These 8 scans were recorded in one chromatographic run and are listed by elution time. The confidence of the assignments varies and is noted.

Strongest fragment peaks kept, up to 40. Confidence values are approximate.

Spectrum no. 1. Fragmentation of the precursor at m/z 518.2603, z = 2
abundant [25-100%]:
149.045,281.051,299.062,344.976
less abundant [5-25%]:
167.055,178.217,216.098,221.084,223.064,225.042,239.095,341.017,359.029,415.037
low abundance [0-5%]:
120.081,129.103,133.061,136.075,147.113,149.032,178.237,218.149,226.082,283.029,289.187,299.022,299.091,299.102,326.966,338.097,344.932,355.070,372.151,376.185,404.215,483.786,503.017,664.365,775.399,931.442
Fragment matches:
147.113 → y(1)
218.149 → y(2)
289.187 → y(3)
404.215 → y(4)
664.365 → y(6)
372.151 → b(4)
129.103 → y(1)-18
775.399 → y(7)-17
226.082 → b(3)-18
216.098 → a(3)
120.081 → imm(F)
ID: GGEQFIDAAK (prob. 0.90)
Calculated monoisotopic mass: 1034.5033 Da
Protein match: trypsin (A0A7N5KFA4)
Termini: one end was not made by the enzyme
Stretches of unproven order: G1-Q4, F5-I6

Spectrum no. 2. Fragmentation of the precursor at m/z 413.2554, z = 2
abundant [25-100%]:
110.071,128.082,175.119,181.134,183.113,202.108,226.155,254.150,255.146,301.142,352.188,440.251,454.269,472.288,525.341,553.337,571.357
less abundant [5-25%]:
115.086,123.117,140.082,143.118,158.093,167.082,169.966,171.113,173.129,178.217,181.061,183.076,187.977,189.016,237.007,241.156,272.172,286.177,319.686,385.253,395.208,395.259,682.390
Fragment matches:
175.119 → y(1)
272.172 → y(2)
472.288 → y(4)
553.337 → b(6)
158.093 → y(1)-17
255.146 → y(2)-17
454.269 → y(4)-18
525.341 → a(6)
ID: ALAPLSPR selected as M+1 (prob. 0.25); alternatively GLRNLPR (prob. 0.20)
Another sequence also explains some of the peaks.

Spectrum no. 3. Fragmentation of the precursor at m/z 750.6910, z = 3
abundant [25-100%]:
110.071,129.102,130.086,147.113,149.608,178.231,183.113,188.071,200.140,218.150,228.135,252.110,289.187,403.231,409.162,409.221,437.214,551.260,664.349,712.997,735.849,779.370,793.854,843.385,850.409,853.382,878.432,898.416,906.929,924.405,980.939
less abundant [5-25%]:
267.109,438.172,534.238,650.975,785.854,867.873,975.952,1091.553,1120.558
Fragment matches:
147.113 → y(1)
551.260 → y(4)
228.135 → b(2)
129.102 → y(1)-18
130.086 → y(1)-17
200.140 → a(2)
ID: QVLSNSRQEDAGPTQSQM(+15.99)EK selected as M+1 (prob. 0.35)

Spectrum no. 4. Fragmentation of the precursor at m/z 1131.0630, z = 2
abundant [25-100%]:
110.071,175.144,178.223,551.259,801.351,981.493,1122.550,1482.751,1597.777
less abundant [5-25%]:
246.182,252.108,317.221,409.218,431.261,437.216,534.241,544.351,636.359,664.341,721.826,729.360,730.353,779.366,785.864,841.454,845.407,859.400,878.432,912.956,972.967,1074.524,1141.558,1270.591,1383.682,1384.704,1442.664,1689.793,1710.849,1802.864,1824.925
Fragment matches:
551.259 → y(4)
664.341 → y(5)
779.366 → y(6)
1141.558 → y(9)
1270.591 → y(10)
1383.682 → y(11)
878.432 → b(8)
1482.751 → b(13)
1597.777 → b(14)
1710.849 → b(15)
534.241 → y(4)-17
1122.550 → prec-17^2
ID: KAYGLQ(+0.98)SELQ(+0.98)YKADLAWM(+15.99)K (prob. 0.65)

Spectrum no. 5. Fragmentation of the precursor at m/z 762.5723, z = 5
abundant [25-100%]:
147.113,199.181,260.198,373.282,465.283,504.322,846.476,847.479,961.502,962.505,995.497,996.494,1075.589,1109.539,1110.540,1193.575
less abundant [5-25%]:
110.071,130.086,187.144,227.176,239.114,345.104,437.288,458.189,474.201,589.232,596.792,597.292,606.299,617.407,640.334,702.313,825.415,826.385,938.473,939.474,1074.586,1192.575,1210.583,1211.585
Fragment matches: nothing assigned
ID: no confident match

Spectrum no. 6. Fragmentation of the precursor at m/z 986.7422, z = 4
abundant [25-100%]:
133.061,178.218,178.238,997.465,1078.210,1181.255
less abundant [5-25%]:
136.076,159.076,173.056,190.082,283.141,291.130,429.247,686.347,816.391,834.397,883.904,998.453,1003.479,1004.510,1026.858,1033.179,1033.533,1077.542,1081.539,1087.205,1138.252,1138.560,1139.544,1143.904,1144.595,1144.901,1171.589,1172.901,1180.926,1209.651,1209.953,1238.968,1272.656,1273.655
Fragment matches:
1033.533 → y(9)
1144.595 → y(10)-17
136.076 → imm(Y)
ID: YTLQASTFQM(+15.99)AILLQYNTEDAYTVQQLTDSTQIK selected as M+1 (prob. 0.30)

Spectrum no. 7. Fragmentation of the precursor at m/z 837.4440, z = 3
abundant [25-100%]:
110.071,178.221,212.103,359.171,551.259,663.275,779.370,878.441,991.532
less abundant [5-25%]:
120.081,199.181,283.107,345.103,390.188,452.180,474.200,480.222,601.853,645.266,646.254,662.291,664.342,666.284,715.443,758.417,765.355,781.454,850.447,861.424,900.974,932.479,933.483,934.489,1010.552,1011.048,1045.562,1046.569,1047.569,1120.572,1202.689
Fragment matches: nothing assigned
ID: unassigned

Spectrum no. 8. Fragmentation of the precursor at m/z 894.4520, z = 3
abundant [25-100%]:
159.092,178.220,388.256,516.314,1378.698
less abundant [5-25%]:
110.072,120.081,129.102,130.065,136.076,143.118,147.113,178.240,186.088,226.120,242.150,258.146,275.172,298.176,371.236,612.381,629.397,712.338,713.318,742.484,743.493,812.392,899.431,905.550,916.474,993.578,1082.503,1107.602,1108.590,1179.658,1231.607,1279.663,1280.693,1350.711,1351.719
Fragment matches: nothing assigned
ID: none found

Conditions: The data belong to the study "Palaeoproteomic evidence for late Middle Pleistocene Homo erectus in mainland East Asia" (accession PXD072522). Palaeoproteomic study of Late Middle Pleistocene teeth from two cave sites in southern China, covering fauna and hominin specimens, to test endogeneity of dental proteomes, estimate sex of hominin individuals from amelogenin peptides and assess phylogenetic placement. Enamel and dentine proteins were acid-extracted and analysed by LC-MS/MS, with extraction blanks included. The sample: method: data-dependent acquisition. Protein digestion was performed with trypsin. Fragmentation: HCD.